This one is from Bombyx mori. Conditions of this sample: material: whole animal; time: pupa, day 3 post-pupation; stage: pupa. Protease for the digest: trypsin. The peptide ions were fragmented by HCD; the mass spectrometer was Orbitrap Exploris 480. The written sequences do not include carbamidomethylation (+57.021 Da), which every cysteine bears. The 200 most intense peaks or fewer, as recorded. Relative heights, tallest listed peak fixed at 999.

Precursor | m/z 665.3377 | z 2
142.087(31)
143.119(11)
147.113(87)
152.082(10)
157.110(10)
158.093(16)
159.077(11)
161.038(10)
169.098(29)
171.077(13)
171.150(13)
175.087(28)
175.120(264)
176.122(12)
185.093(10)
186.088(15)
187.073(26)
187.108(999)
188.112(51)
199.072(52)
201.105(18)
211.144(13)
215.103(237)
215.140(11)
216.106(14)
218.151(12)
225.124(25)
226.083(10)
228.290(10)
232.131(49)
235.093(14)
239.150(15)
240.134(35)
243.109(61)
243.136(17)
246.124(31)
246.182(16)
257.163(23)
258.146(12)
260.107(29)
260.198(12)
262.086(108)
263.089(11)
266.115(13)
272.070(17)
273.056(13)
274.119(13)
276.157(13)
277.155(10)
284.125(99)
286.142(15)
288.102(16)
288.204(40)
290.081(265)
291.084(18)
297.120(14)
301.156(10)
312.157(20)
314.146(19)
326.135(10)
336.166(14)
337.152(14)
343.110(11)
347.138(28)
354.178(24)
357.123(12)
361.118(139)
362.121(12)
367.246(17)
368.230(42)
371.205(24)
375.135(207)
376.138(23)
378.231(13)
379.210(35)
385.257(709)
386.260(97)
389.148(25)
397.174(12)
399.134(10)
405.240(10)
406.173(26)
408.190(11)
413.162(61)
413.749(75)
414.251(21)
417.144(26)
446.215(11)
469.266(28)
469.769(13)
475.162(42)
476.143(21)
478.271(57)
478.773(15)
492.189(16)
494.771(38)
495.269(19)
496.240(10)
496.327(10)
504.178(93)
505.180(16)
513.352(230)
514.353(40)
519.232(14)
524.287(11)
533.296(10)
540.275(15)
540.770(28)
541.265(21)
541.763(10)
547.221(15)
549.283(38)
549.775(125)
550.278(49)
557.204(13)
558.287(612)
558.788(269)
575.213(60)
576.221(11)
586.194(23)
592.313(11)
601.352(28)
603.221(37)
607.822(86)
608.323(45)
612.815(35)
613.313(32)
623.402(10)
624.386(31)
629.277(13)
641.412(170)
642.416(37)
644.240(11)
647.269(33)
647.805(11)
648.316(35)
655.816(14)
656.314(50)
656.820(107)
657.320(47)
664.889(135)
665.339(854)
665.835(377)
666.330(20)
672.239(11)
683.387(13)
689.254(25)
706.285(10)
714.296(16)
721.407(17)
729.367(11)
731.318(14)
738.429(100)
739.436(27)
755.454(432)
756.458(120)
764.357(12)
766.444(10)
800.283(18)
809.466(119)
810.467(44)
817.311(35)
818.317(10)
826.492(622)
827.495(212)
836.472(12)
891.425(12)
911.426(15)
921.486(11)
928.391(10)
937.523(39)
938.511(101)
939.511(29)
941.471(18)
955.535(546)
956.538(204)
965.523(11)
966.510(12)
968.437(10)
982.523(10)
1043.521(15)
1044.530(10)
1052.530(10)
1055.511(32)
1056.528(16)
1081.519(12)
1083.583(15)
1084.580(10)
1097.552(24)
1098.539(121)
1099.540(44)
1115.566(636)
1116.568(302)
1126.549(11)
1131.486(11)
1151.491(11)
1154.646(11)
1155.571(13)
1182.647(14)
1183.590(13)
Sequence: DVCEANQKPLR [0.90]
Elemental formula: C54H92N18O19S
Mass error: +7.6 ppm
Bond coverage: 10 of 10
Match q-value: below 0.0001
Neutral mass: 1328.661 Da
Annotation: y1 at 175.120, y2 at 288.204, y3 at 385.257, y4 at 513.352, y5 at 641.412, y6 at 755.454, y6^2 at 378.231, y7 at 826.492, y7^2 at 413.749, y8 at 955.535, y8^2 at 478.271, y9 at 1115.566, y9^2 at 558.287, y10^2 at 607.822, b2 at 215.103, b3 at 375.135, b4 at 504.178, b5 at 575.213, b6 at 689.254, b7 at 817.311, y1-18 at 157.110, y1-17 at 158.093, y3-18 at 367.246, y3-17 at 368.230, y4-17 at 496.327, y5-17 at 624.386, y6-17 at 738.429, y7-17 at 809.466, y7-17^2 at 405.240, y8-18 at 937.523, y8-17 at 938.511, y8-18^2 at 469.266, y9-18 at 1097.552, y9-17 at 1098.539, y9-18^2 at 549.283, y9-17^2 at 549.775, b3-18 at 357.123, b5-18 at 557.204, b7-17 at 800.283, b8-17 at 928.391, a2 at 187.108, a3 at 347.138, a5 at 547.221, prec-17^2 at 656.820, prec^2 at 665.339, int. AN at 186.088, int. PL at 211.144, int. NQ at 243.109, int. QK at 257.163, int. VC at 260.107, int. CE-28 at 262.086, int. CE-18 at 272.070, int. CE at 290.081, int. ANQ at 314.146, int. CEA-18 at 343.110, int. CEA at 361.118, int. NQK at 371.205, int. VCE at 389.148, int. CEAN at 475.162, y1+i at 176.122, a2+i at 188.112, b2+i at 216.106, int. CE-28+i at 263.089, int. CE+i at 291.084, int. CEA+i at 362.121, b3+i at 376.138, y3+i at 386.260, y7^2+i at 414.251, y8-18^2+i at 469.769, y8^2+i at 478.773, b4+i at 505.180, y4+i at 514.353, y9-17^2+i at 550.278, y9^2+i at 558.788, b5+i at 576.221, y10^2+i at 608.323, y5+i at 642.416, prec-17^2+i at 657.320, prec^2+i at 665.835, y6-17+i at 739.436, y6+i at 756.458, y7-17+i at 810.467, b7+i at 818.317, y7+i at 827.495, y8-17+i at 939.511, y8+i at 956.538, y9-17+i at 1099.540, y9+i at 1116.568